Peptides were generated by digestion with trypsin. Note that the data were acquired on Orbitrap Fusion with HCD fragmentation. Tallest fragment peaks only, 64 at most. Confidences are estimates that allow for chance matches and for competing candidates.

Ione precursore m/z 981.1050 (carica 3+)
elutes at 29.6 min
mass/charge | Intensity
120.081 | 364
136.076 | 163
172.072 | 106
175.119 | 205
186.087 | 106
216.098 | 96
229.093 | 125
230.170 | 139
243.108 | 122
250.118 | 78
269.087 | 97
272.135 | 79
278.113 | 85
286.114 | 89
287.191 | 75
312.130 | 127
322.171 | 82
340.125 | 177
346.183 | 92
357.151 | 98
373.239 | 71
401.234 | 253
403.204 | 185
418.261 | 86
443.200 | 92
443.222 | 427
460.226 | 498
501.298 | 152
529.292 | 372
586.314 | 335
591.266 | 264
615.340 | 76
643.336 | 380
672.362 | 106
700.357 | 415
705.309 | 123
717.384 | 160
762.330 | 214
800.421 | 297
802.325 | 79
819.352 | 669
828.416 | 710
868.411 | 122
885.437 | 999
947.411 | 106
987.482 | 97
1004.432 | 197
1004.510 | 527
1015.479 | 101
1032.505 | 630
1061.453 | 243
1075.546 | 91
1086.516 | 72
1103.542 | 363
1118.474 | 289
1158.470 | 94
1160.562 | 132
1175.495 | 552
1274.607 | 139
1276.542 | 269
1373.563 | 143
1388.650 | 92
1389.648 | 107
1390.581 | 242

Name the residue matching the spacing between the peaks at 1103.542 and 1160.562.
Gap of 57.020 observed, consistent with residue mass 57.021 for glycine (G).

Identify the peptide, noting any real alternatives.
[TMT6plex]-GNQGGGQGFAGNNYNTGGGGQGGNMGGGNR, probability 99%

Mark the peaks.
120.081 -> imm F, 136.076 -> imm Y, 172.072 -> int(GN), 175.119 -> y1, 186.087 -> int(QG), 216.098 -> int(NT), 229.093 -> int(NN), 230.170 -> cleaved tag, 243.108 -> int(NQ), 250.118 -> int(NY-CO), 272.135 -> y2-NH3, 278.113 -> int(NY), 286.114 -> int(GNN), 287.191 -> b1, 346.183 -> y3, 357.151 -> int(NQGG), 373.239 -> a2, 401.234 -> b2, 403.204 -> y4, 443.200 -> y5-NH3, 460.226 -> y5, 501.298 -> a3, 529.292 -> b3, 586.314 -> b4, 591.266 -> y6, 615.340 -> a5, 643.336 -> b5, 672.362 -> a6, 700.357 -> b6, 705.309 -> y7, 762.330 -> y8, 800.421 -> a7, 802.325 -> y9-NH3, 819.352 -> y9, 828.416 -> b7, 868.411 -> b8-NH3, 885.437 -> b8, 947.411 -> y10, 1004.432 -> y11, 1004.510 -> a9, 1015.479 -> b9-NH3, 1032.505 -> b9, 1061.453 -> y12, 1075.546 -> a10, 1086.516 -> b10-NH3, 1103.542 -> b10, 1118.474 -> y13, 1158.470 -> y14-NH3, 1160.562 -> b11, 1175.495 -> y14, 1274.607 -> b12, 1276.542 -> y15, 1373.563 -> y16-NH3, 1388.650 -> b13, 1389.648 -> b13 iso1, 1390.581 -> y16

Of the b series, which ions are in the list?
b1, b2, b3, b4, b5, b6, b7, b8, b9, b10, b11, b12 and b13.

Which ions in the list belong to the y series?
y1, y3, y4, y5, y6, y7, y8, y9, y10, y11, y12, y13, y14, y15 and y16.